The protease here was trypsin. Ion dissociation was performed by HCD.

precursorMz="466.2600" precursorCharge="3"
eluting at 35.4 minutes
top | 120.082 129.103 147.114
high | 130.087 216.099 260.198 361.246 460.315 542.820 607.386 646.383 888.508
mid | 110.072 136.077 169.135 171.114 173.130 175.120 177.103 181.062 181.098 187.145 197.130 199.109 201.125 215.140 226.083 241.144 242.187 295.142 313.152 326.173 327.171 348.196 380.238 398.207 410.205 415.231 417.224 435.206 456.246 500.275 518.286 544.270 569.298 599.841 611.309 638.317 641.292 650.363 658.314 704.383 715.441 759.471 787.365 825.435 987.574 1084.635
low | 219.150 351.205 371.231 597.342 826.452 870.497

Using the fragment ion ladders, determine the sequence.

Precursor m/z 466.2600, charge 3+, neutral mass 1395.758 Da.

In the y series, reading runs from the C-terminus and begins at water plus a proton (19.018):
y1 147.114: +128.096 = K
y2 260.198: +113.084 = L/I
y4 518.286: +258.088 = a gap consistent with E + E
y5 646.383: +128.097 = K
y6 759.471: +113.088 = L/I
y7 888.508: +129.037 = E
y8 987.574: +99.066 = V
y9 1084.635: +97.061 = P
Final y -> MH+: 312.13 = residues left unassigned

The b series is read from the N-terminus and starts from a proton (1.007):
b2 199.109: +198.102 = tentatively P + T, order unknown
b3 313.152: +114.043 = N
b4 410.205: +97.053 = P
b6 638.317: +228.112 = tentatively D + L/I, or E + V, or M + P, order unknown

These steps get as far as <198.102>NPVELK<258.088>LK, leaving the gaps open. Leu and Ile weigh the same, so both are written L.

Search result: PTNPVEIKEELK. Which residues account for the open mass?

198.102 Da is PT, whose residues add up to 198.100.
258.088 Da is EE, whose residues add up to 258.085.
The peptide's calculated mass is 1395.761 Da.

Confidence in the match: 90%
Fragment matches: 147.114: y1 | 260.198: y2 | 518.286: y4 | 646.383: y5 | 759.471: y6 | 380.238: y6 2+ | 888.508: y7 | 987.574: y8 | 1084.635: y9 | 542.820: y9 2+ | 599.841: y10 2+ | 650.363: y11 2+ | 199.109: b2 | 313.152: b3 | 410.205: b4 | 638.317: b6 | 569.298: b10 2+ | 129.103: y1-H2O | 130.087: y1-NH3 | 242.187: y2-H2O | 371.231: y3-H2O | 500.275: y4-H2O | 870.497: y7-H2O | 181.098: b2-H2O | 295.142: b3-H2O | 171.114: a2 | 169.135: int(PV-CO) | 197.130: int(PV) | 216.099: int(TN) | 326.173: int(PVE)